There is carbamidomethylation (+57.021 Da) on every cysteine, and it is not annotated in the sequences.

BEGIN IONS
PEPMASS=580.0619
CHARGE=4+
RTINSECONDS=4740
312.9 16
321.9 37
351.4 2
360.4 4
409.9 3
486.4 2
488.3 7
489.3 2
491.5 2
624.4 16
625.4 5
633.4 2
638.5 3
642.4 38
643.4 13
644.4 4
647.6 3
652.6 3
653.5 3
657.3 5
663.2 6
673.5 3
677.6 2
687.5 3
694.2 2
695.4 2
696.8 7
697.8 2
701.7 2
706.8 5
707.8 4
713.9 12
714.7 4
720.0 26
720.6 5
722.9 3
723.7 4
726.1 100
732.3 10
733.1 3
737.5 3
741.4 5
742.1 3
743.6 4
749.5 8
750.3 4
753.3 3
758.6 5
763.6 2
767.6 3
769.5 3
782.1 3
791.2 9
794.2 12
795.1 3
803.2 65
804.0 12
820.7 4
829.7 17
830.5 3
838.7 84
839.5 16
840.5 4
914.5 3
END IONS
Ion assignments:
- 321.9: y6^2
- 488.3: y4
- 489.3: y4 isotope
- 624.4: y6-18
- 642.4: y6
- 643.4: y6 isotope
- 720.0: y21-18^3
- 726.1: y21^3
- 737.5: b8
- 791.2: y15^2
- 794.2: b16-18^2
- 803.2: b16^2
- 829.7: b17-18^2
- 838.7: b17^2
Hits:
1. AASTGHLVVSTLHTNDAPGTVIR - 0.99
Monoisotopic mass: 2316.2186 Da | Mass error: -0.0 ppm | Explained intensity: 66% | Bond coverage: 5 of 22 | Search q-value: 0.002 | From protein: Type IV-A pilus assembly ATPase PilB (B9G79_11295, A0A1Z3N9H4) | Location: 406-428 | Taxon: Bdellovibrio bacteriovorus | Precursor neutral mass: 2316.218 Da

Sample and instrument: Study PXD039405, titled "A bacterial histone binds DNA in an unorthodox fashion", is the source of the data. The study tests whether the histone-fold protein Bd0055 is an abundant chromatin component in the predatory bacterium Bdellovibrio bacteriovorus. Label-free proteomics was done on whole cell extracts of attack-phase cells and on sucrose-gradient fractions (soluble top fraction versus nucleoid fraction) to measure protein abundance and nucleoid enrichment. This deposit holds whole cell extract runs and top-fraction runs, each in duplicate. Sample conditions: organism: Bdellovibrio bacteriovorus; material: cells; extract: sucrose gradient top fraction (soluble cytosolic proteins); method: LTQ Orbitrap Velos, CID, 120 min stepped gradient. Protease for the digest: trypsin. Fragmentation: CID. MS2 resolution: low (0.5 m/z tolerance).